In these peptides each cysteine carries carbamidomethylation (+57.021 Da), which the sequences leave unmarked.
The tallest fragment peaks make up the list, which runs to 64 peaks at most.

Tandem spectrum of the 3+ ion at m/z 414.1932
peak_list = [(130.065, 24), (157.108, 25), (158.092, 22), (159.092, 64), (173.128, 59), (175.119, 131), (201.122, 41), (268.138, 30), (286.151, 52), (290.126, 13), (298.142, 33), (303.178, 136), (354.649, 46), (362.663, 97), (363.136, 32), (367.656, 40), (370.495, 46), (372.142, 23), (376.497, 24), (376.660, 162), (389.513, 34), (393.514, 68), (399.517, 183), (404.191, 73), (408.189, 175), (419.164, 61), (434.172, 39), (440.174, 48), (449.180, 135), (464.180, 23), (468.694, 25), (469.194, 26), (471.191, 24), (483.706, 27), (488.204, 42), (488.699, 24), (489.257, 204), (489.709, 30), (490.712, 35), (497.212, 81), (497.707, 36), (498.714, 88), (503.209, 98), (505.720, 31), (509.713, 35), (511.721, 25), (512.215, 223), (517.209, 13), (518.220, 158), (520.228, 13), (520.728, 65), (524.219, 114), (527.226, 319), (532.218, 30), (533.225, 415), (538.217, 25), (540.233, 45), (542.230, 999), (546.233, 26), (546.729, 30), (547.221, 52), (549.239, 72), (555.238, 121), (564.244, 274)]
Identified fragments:
175.119  y1
303.178  y2
489.257  y3
372.142  y5^2
471.191  y7^2
520.728  y8^2
564.244  y9^2
376.497  y9^3
201.122  b2
157.108  y1-18
158.092  y1-17
286.151  y2-17
363.136  y5-18^2
511.721  y8-18^2
512.215  y8-17^2
555.238  y9-18^2
173.128  a2
408.189  prec-18^3
159.092  immonium W
Best candidate: LSVPTSEWQR, carrying a calcium ion in place of two protons (+37.947 Da) at an undetermined site
Confidence in the match: fairly high
Other contenders: nothing close
Observed mass: 1239.558 Da

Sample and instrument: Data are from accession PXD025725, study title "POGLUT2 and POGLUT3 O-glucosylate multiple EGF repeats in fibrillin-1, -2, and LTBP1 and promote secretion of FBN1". Organism of origin: Homo sapiens. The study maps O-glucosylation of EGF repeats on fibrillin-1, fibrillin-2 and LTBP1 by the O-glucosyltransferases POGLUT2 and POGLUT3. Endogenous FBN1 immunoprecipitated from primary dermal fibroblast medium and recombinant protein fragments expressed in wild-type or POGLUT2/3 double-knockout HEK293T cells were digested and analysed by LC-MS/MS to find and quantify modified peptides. Conditions of this sample: strain: primary dermal fibroblasts; material: FBN1 immunoprecipitated from conditioned medium; protein: endogenous full-length FBN1. Digestion was done with trypsin. Recorded with HCD fragmentation (instrument: Q Exactive).